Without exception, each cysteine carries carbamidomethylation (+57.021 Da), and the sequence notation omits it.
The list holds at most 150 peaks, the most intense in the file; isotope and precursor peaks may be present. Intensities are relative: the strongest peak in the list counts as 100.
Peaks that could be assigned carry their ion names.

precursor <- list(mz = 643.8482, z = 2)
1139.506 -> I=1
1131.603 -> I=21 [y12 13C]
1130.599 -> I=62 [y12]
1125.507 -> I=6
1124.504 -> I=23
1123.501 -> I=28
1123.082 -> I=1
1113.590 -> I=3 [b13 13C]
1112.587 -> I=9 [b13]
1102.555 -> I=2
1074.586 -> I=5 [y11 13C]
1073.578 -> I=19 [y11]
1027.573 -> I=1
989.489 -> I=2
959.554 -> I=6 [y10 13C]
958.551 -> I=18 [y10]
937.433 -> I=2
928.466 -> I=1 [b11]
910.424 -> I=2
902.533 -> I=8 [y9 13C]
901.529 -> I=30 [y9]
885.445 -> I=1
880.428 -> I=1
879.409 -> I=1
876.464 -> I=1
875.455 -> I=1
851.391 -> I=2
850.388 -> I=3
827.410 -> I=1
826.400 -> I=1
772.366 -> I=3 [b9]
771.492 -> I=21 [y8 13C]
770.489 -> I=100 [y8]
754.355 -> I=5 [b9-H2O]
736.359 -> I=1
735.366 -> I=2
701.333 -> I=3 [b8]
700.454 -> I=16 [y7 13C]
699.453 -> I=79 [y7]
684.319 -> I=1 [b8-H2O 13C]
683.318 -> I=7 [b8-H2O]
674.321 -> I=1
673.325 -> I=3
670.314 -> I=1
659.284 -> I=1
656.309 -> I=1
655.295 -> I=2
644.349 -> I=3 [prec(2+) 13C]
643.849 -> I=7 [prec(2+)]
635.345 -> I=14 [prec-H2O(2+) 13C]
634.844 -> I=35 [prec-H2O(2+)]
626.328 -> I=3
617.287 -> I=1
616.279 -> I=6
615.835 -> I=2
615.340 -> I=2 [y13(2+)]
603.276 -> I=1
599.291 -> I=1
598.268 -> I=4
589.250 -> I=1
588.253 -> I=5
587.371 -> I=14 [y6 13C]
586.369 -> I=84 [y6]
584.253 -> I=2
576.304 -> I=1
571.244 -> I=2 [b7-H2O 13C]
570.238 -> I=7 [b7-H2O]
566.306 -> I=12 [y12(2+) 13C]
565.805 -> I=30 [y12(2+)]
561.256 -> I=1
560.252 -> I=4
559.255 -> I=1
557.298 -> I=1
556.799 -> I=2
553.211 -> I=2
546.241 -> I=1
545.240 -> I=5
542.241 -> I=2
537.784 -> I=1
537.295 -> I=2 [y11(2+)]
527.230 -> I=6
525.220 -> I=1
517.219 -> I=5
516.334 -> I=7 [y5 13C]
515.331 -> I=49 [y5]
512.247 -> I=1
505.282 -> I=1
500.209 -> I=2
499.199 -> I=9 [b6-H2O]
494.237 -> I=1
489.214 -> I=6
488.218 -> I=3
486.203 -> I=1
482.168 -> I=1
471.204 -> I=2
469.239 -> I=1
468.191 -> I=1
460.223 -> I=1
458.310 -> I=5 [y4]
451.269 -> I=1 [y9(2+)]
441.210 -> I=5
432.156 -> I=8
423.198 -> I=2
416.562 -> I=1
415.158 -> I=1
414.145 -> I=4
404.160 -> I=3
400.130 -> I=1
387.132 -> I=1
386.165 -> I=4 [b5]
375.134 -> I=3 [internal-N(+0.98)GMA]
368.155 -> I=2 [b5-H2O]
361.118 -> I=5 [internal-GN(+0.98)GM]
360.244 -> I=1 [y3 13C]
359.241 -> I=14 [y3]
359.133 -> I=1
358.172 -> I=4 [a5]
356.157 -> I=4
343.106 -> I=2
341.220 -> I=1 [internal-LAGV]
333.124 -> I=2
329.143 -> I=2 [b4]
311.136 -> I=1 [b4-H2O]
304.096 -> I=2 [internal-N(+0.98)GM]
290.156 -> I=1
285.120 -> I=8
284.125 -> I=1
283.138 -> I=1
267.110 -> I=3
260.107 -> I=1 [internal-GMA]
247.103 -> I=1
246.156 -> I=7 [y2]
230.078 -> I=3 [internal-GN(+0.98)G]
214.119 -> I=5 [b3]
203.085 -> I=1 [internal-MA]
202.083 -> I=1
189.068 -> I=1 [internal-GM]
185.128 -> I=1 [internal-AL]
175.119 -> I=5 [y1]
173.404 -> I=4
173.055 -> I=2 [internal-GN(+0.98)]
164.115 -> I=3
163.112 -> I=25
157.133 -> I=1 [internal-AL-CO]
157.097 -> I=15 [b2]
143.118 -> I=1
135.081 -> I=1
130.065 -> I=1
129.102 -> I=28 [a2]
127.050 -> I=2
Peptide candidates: {"GVGN(+0.98)GMALAGVIAR": "99%"}
Calculated monoisotopic mass: 1285.6813 Da | Error: +0.5 ppm | Explained intensity: 76% | Bond coverage: 13 of 13 | Protein: alanine--glyoxylate transaminase (davT2, A0A0D8FY66) | Location: 273-286 | Observed mass: 1285.682 Da

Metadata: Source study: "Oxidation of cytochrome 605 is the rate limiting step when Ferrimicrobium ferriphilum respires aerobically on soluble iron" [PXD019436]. Source species: Ferrimicrobium acidiphilum DSM 19497. Sample details: strain: DSM 19497; material: cells. Cleavage enzyme: trypsin. MS2 spectra: HCD, acquired on Orbitrap Fusion.